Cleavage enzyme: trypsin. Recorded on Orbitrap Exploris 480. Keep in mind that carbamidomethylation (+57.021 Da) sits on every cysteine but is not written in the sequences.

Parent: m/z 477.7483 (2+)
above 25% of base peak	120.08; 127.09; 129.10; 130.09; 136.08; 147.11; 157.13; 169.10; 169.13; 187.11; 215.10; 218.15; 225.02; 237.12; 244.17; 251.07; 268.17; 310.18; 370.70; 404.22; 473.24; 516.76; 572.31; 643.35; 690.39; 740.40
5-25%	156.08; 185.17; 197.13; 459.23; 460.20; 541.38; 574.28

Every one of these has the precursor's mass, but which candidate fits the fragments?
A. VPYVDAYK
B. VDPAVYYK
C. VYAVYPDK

Select B (VDPAVYYK). Matches among the b and y ions: 4 for A, 8 for B and 1 for C.

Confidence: almost certain
Labelled peaks:
y1 +K 147.11
y2 +Y 310.18
y3 +Y 473.24
y4 +V 572.31
y5 +A 643.35
y6 +P 740.40
y6++ 370.70
b2 +VD 215.10
y1-H2O 129.10
y1-NH3 130.09
a2 187.11
PAV internal 268.17
immonium Y 136.08